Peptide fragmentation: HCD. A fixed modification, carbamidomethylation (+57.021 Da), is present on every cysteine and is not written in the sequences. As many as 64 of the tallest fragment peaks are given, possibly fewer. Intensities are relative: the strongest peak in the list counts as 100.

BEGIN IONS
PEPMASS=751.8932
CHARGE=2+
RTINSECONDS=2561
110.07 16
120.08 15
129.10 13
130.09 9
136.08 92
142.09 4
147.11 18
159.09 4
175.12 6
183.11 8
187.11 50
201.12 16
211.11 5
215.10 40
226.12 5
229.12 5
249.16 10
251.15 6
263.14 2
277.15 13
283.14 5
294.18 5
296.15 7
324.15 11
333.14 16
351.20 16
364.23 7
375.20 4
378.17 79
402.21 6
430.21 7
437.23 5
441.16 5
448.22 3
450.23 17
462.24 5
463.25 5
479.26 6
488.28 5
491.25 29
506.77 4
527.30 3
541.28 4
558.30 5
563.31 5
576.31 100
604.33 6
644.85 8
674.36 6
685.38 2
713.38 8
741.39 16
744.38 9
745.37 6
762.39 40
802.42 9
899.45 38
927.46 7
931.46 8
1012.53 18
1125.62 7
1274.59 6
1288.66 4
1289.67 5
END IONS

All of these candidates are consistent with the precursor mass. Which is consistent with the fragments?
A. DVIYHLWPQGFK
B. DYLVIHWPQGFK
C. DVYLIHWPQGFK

DVYLIHWPQGFK, listed as C.

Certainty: 0.99
Peak annotations:
| m/z | ion |
|---|---|
| 110.07 | imm. H |
| 120.08 | imm. F |
| 129.10 | y1-H2O |
| 130.09 | y1-NH3 |
| 136.08 | imm. Y |
| 147.11 | y1 |
| 159.09 | imm. W |
| 187.11 | a2 |
| 215.10 | b2 |
| 226.12 | internal PQ |
| 251.15 | internal IH |
| 263.14 | internal VY |
| 277.15 | y2-NH3 |
| 283.14 | internal PQG |
| 294.18 | y2 |
| 296.15 | internal HW-CO |
| 324.15 | internal HW |
| 351.20 | y3 |
| 364.23 | internal LIH |
| 378.17 | b3 |
| 430.21 | internal PQGF |
| 437.23 | internal IHW |
| 450.23 | y7^2 |
| 462.24 | y4-NH3 |
| 463.25 | a4 |
| 479.26 | y4 |
| 491.25 | b4 |
| 506.77 | y8^2 |
| 527.30 | internal YLIH |
| 563.31 | y9^2 |
| 576.31 | y5 |
| 604.33 | b5 |
| 644.85 | y10^2 |
| 741.39 | b6 |
| 745.37 | y6-NH3 |
| 762.39 | y6 |
| 899.45 | y7 |
| 1012.53 | y8 |
| 1125.62 | y9 |